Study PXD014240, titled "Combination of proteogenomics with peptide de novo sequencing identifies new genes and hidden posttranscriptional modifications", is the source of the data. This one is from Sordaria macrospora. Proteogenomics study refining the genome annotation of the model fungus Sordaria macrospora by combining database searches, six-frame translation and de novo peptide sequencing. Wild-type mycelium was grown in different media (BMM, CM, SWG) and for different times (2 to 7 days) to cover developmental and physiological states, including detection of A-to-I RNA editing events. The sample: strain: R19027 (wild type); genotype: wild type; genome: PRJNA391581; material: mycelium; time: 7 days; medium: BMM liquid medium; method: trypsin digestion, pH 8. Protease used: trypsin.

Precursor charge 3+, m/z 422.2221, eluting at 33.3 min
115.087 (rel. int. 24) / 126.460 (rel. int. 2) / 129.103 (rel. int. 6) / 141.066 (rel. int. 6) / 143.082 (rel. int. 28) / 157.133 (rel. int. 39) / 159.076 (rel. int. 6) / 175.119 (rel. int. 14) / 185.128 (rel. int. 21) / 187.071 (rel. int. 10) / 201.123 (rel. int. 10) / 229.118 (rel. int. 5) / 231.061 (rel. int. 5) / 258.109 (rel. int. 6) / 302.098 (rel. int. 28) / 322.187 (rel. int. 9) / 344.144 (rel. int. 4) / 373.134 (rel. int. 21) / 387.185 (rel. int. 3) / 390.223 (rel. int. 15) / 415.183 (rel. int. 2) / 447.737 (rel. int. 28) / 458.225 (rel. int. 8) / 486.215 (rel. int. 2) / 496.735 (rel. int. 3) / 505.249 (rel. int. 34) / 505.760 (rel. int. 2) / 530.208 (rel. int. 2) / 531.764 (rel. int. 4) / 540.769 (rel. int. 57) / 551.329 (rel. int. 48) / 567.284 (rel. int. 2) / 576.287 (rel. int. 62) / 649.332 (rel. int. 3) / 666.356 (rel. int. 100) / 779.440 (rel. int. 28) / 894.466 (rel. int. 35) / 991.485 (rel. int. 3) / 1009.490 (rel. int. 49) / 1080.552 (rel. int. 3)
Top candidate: IAADDIDKTFR
Probability: 99%
Modified residues: none
Formula: C55H89N15O19
Theoretical neutral mass: 1263.6459 Da
Matched intensity: 97%
Bond coverage: 9 of 10
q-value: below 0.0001
From protein: allantoicase (SMACR_02497, A0A8S8ZGK0)
Protein positions: 16-26
Organism: Sordaria macrospora
Peaks accounted for: y5 666.356, y10^2 576.287, y9^2 540.769, y8 1009.490, y4 551.329, a2 157.133, y7 894.466, y8^2 505.249, ADD internal 302.098, y7^2 447.737, y6 779.440, AA internal 143.082, AA-28 internal 115.087, b2 185.128, AADD internal 373.134, y6^2 390.223, y1 175.119, AD internal 187.071, DI-28 internal 201.123, y2 322.187, a5 458.225, AAD internal 258.109, AD-28 internal 159.076, DD internal 231.061, DI internal 229.118, DDI internal 344.144, y9-18^2 531.764, y8-18 991.485, y5-17 649.332, y8-17^2 496.735, y10-18^2 567.284, ADDI internal 415.183, b5 486.215